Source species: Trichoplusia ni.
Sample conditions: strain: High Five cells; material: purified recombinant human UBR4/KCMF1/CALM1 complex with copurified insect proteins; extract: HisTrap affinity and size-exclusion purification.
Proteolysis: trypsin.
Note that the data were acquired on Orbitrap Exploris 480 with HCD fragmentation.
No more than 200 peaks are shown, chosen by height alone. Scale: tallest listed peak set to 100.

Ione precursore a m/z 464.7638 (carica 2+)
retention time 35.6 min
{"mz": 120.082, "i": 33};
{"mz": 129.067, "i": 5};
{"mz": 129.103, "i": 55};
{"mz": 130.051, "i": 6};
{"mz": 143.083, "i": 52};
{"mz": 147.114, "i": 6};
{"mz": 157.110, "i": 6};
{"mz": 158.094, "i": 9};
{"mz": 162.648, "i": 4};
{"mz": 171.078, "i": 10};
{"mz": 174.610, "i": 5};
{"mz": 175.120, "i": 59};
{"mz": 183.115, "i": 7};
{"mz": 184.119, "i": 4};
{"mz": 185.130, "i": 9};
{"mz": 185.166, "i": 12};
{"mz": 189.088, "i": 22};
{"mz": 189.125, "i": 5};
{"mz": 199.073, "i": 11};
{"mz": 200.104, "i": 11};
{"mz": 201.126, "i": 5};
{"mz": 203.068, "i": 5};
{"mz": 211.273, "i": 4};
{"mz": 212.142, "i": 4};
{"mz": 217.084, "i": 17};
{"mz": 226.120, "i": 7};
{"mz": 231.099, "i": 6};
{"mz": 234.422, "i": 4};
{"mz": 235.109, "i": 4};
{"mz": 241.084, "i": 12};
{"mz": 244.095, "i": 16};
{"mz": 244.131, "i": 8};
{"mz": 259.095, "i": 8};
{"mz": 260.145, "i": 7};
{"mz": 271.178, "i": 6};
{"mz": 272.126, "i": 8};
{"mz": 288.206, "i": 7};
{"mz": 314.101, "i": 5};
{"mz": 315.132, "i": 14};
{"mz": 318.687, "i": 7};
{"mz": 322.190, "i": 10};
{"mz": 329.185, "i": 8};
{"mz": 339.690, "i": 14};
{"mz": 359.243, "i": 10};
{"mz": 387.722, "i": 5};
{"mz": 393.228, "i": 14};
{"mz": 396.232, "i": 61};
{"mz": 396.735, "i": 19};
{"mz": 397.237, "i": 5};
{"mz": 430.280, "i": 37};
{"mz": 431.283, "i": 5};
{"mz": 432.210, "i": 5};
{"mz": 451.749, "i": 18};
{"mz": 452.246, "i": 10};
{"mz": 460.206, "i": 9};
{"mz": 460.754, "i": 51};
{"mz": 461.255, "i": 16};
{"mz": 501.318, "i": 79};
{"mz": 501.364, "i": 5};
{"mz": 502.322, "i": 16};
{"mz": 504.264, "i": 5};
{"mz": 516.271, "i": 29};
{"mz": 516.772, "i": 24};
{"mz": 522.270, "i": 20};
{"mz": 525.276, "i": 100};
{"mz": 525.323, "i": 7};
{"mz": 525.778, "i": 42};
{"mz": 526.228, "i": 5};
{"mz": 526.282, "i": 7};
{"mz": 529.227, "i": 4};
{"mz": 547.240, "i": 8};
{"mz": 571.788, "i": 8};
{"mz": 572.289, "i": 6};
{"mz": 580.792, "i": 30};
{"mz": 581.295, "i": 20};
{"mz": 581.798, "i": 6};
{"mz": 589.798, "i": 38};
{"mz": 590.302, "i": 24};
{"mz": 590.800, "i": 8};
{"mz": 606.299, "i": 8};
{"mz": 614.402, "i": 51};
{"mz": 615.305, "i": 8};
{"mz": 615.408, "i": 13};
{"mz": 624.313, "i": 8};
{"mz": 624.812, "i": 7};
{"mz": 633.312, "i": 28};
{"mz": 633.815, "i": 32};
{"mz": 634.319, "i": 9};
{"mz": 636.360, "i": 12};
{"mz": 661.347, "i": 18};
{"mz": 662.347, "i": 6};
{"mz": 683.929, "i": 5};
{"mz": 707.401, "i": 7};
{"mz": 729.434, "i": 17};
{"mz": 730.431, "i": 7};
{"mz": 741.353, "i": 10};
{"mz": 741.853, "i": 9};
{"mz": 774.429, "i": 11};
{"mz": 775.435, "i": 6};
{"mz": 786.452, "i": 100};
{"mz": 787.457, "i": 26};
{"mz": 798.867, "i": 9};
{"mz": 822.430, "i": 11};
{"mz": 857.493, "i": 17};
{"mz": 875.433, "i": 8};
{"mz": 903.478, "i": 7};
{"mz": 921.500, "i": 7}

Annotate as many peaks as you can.
175.120 (y1 +R); 288.206 (y2 +L); 359.243 (y3 +A); 430.280 (y4 +A); 501.318 (y5 +A); 614.402 (y6 +L); 729.434 (y7 +D); 786.452 (y8 +G); 857.493 (y9 +A); 143.083 (b2 +AA); 200.104 (b3 +G); 315.132 (b4 +D); 157.110 (y1-H2O); 158.094 (y1-NH3); 271.178 (y2-NH3); 244.095 (internal-AGD); 431.283 (y4 iso1); 502.322 (y5 iso1); 615.408 (y6 iso1); 730.431 (y7 iso1); 787.457 (y8 iso1)

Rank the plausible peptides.
1. AAGDLAAALR - high, 99%

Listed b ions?
b2, b3 and b4.

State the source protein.
Talin-1 isoform X1 (LOC113499982, A0A7E5W6Y1), residues 1139 to 1148.

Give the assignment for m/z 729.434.
The ion y7 accounts for m/z 729.434: the last 7 residues (DLAAALR), charge 1+.

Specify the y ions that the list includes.
y1, y2, y3, y4, y5, y6, y7, y8 and y9.